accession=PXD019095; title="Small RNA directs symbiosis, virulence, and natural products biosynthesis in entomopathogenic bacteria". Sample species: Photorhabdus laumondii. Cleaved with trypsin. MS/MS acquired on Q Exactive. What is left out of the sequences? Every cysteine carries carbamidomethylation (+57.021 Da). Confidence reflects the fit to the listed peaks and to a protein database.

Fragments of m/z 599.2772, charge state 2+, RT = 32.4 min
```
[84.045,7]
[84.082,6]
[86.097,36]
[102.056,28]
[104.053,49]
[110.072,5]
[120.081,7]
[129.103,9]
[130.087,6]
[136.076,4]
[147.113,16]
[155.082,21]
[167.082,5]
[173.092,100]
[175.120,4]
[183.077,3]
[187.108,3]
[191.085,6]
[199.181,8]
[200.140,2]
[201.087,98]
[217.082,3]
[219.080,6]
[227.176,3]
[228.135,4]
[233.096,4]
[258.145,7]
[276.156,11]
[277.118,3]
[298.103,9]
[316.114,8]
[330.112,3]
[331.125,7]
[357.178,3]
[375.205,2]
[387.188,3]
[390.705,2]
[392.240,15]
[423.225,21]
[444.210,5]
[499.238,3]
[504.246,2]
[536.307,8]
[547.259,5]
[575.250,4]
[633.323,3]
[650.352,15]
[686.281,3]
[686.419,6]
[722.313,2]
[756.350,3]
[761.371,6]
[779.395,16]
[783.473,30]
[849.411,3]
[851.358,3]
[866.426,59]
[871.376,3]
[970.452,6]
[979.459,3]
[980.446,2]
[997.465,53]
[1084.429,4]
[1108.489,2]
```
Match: AEMSENLFEK [almost certain, 99%]
Chemical formula: C51H80N12O19S
Precursor mass error: +1.3 ppm
Source protein: Integration host factor subunit alpha (ihfA, Q7N3Q2)
Measured neutral mass: 1196.540 Da
Residues the ladder does not order: A1-E2
Ions assigned: {"84.045": "immonium E-18", "84.082": "immonium K-17", "86.097": "immonium L/I", "102.056": "immonium E", "104.053": "immonium M", "120.081": "immonium F", "129.103": "y1-18", "130.087": "y1-17", "147.113": "y1", "173.092": "a2", "183.077": "b2-18", "191.085": "int(MS-28)", "200.140": "int(NL-28)", "201.087": "b2", "217.082": "int(SE)", "219.080": "int(MS)", "228.135": "int(NL)", "258.145": "y2-18", "276.156": "y2", "277.118": "int(FE)", "331.125": "int(SEN)", "357.178": "int(ENL)", "375.205": "int(NLF)", "423.225": "y3", "444.210": "int(SENL)", "499.238": "y8^2+", "504.246": "int(ENLF)", "536.307": "y4", "633.323": "y5-17", "650.352": "y5", "779.395": "y6", "866.426": "y7", "979.459": "y8-18", "980.446": "y8-17", "997.465": "y8"}